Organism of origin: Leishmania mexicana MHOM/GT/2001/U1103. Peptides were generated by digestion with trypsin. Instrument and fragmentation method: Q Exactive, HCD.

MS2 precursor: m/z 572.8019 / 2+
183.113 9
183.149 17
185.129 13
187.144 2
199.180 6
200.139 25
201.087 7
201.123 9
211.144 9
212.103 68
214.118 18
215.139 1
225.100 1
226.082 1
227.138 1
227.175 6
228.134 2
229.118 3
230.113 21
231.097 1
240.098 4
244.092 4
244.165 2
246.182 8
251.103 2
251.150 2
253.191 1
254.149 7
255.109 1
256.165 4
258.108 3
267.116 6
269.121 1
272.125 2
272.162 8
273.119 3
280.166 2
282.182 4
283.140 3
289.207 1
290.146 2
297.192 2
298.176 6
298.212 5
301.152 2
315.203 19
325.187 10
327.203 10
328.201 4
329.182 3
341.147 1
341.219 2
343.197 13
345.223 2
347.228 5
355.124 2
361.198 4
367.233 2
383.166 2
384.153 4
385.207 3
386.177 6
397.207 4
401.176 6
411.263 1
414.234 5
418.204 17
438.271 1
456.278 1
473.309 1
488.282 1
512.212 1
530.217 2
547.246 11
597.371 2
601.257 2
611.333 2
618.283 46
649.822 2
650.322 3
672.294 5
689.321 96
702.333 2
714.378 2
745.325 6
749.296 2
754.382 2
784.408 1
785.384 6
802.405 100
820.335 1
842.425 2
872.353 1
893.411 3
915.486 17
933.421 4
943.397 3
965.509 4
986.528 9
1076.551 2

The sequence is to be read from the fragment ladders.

Precursor at m/z 572.8019 and 2+, hence neutral mass 1143.589 Da.

y series | from C-terminus | start H2O + H+ (19.018):
y2 290.146: +271.128 = possibly D + R (order not shown)
y3 418.204: +128.058 = Q
y4 547.246: +129.042 = E
y5 618.283: +71.037 = A
y6 689.321: +71.038 = A
y7 802.405: +113.084 = L/I
y8 915.486: +113.081 = L/I
y9 986.528: +71.042 = A
Delta (MH+ - last y): 158.07 = possibly A + S, or G + T (order not shown)

b ions read from the N-terminal end; the starting point is a proton (1.007):
b ion 230.113: +229.106 = possibly Q + T (order not shown)
b ion 343.197: +113.084 = L/I
b ion 456.278: +113.081 = L/I

What the steps support is <gap 158.07>ALLAAEQ<gap 271.128>; they leave the rest open. I and L are not distinguished.

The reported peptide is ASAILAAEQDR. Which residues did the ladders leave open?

158.07 = AS (calculated 158.069)
271.128 = DR (calculated 271.128)
Whole peptide: calculated 1143.588 Da, measured 1143.589.

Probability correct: 0.99
Fragment assignments: y(7) 802.405, y(6) 689.321, b(3)-H2O 212.103, y(5) 618.283, b(3) 230.113, a(4) 315.203, y(8) 915.486, y(3) 418.204, internal AI 185.129, b(4) 343.197, y(4) 547.246, b(4)-H2O 325.187, y(9) 986.528, internal SAI 272.162, internal SAI-H2O 254.149, internal AE 201.087, y(3)-NH3 401.176, internal IL-CO 199.180, y(7)-NH3 785.384, internal IL 227.175, internal AIL 298.212, y(6)-NH3 672.294, internal LAA 256.165, internal QD 244.092, internal EQ-H2O 240.098, internal EQ 258.108, y(2)-NH3 273.119, internal LAAE 385.207, y(2) 290.146, internal AAE 272.125, y(5)-NH3 601.257, y(4)-NH3 530.217, b(5) 456.278, b(5)-H2O 438.271